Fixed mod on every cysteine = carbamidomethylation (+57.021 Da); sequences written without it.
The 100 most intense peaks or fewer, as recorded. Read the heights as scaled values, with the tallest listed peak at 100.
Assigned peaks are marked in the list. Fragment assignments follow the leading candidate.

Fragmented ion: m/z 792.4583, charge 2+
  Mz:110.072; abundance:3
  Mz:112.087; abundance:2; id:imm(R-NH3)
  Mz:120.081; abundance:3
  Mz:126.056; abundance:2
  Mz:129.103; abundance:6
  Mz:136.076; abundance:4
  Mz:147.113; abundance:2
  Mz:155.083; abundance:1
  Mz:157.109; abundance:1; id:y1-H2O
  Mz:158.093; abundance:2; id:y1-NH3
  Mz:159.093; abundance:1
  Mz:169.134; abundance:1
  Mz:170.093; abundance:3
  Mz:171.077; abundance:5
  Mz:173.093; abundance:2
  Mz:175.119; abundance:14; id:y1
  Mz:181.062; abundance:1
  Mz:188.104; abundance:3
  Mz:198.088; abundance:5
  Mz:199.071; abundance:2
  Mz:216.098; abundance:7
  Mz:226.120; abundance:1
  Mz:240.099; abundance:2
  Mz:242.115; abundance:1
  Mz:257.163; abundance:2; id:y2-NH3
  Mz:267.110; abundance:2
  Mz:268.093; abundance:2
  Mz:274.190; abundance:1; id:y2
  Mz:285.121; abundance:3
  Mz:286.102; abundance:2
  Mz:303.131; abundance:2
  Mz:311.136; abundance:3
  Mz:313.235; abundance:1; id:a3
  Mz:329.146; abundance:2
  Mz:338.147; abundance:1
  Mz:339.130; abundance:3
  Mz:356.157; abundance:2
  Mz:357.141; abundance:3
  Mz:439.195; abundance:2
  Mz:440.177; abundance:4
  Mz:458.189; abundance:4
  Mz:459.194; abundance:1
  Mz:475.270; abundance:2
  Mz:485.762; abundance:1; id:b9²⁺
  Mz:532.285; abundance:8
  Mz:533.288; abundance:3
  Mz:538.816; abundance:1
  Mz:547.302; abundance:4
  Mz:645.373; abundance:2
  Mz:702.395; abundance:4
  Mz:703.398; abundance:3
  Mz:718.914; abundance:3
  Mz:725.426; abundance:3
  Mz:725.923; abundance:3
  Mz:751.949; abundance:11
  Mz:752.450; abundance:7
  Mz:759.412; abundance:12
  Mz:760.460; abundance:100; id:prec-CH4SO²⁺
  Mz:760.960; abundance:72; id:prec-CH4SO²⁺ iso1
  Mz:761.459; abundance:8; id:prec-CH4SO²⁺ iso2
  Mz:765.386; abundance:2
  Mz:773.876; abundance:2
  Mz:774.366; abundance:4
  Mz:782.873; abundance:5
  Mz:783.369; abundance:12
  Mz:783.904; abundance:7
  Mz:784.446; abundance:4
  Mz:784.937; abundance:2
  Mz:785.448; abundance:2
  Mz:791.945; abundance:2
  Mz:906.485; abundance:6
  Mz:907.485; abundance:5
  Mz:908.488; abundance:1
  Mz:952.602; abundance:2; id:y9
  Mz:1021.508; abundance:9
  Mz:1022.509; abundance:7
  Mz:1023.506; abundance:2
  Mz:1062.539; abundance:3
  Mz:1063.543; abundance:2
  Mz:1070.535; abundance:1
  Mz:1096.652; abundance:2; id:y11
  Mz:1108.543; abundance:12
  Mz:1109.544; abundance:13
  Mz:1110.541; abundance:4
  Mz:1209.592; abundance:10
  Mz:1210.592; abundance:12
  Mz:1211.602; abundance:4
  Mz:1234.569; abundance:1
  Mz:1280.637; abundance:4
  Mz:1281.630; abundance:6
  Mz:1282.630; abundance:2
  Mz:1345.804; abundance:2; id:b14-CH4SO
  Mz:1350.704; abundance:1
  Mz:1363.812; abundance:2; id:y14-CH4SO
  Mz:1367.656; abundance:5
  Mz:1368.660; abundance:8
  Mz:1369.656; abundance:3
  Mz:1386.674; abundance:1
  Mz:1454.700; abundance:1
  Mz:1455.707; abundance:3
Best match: RALM[Oxidation]GSPQLVAAVVR
ID confidence: 0.90
Also possible: none in contention
Formula: C68H122N22O19S
Explained intensity: 39%
Bond coverage: 5 of 14
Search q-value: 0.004
Protein match: Junction plakoglobin (JUP, P14923)
Protein positions: 177-191

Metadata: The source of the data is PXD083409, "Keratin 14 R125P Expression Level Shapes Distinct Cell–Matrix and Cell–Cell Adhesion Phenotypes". Sample species: Homo sapiens. Sample details: material: integrin adhesion complexes from keratinocytes; time: 72 h culture; extract: DTBP-crosslinked integrin adhesion complex isolation, in-gel trypsin digestion. Proteolysis was carried out with trypsin. The mass spectrometer was Q Exactive HF.